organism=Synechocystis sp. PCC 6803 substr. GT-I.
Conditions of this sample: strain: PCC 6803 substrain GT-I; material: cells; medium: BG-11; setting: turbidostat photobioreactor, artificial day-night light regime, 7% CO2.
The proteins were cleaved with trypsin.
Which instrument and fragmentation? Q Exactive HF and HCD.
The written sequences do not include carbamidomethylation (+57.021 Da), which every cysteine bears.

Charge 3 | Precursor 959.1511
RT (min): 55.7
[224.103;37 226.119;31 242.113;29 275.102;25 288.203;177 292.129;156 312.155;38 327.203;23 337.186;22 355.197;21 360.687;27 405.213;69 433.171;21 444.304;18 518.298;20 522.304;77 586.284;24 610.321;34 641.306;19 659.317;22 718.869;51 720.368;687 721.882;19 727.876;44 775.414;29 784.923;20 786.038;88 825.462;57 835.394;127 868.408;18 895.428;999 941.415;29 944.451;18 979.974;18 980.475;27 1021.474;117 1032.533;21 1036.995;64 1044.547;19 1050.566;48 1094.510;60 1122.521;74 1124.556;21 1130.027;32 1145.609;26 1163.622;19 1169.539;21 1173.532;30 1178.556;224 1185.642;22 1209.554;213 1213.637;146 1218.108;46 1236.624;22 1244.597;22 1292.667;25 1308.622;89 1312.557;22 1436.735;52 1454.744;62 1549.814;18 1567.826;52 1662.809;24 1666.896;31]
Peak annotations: y2+ at 288.203; y6+ at 720.368; y6++ at 360.687; y7+ at 835.394; y8+ at 1021.474; y9+ at 1122.521; y10+ at 1209.554; y11+ at 1308.622; y15+ at 1662.809; y23++ at 1292.667; b2+ at 292.129; b3+ at 405.213; b4+ at 518.298; b7+ at 825.462; b9+ at 1050.566; b10+ at 1213.637; b13+ at 1454.744; b13++ at 727.876; b14+ at 1567.826; b15+ at 1666.896; b2-NH3+ at 275.102; b13-H2O+ at 1436.735; b13-H2O++ at 718.869; b14-H2O+ at 1549.814; b14-H2O++ at 775.414; a10+ at 1185.642; internal PGS-H2O at 224.103; internal PQ at 226.119; internal PGS at 242.113; internal PGSI at 355.197; internal DPGY at 433.171
Top hit: YQLLVAHPQYPGSIVSTWDPGYDIR (very high, 99%)
PTMs: none
Elemental formula: C134H195N33O38
Precursor mass error: -0.9 ppm
Matched intensity: 54%
From protein: Slr0658 protein (slr0658, P74570)
Species: Synechocystis sp.
Order not fixed by the main ion series: Y1-Q2, V5-H7, P8-Q9, P11-S13, P20-D23, I24-R25